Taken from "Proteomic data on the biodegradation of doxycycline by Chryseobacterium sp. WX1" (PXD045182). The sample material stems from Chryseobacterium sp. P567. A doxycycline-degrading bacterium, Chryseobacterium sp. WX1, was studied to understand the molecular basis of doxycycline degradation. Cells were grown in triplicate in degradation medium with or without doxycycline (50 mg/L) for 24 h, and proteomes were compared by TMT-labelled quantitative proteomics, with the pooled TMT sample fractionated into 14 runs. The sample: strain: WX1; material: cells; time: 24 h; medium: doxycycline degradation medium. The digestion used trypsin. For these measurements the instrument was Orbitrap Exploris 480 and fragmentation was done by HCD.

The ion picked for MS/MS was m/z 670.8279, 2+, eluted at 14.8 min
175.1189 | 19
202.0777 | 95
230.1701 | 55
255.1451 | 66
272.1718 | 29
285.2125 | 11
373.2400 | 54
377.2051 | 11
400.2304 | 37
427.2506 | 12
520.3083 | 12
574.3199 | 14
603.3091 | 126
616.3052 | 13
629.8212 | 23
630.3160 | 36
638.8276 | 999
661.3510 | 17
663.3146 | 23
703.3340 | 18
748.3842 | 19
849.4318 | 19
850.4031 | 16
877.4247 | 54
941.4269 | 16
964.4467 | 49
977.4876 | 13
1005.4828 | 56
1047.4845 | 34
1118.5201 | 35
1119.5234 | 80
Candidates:
1. (tmt)-M(ox)NFSSEQPR | 0.90
PTMs: a TMT 6/10/11-plex tag on the N-terminus and oxidation on M1
Chemical formula: C53[13C]4H90N15[15N]O19S
Calculated mass: 1339.6393 Da
Intensity explained: 73%
Bonds covered: 7 of 8
Order not shown by the fragments: S5-E6
Ions assigned: {"175.1189": "y1", "230.1701": "whole tag", "255.1451": "y2-NH3", "272.1718": "y2", "377.2051": "b1", "400.2304": "y3", "427.2506": "b2-CH4SO", "574.3199": "b3-CH4SO", "616.3052": "y5", "638.8276": "prec-CH4SO²⁺", "661.3510": "b4-CH4SO", "703.3340": "y6", "748.3842": "b5-CH4SO", "850.4031": "y7", "877.4247": "b6-CH4SO", "941.4269": "b6", "964.4467": "y8", "1005.4828": "b7-CH4SO"}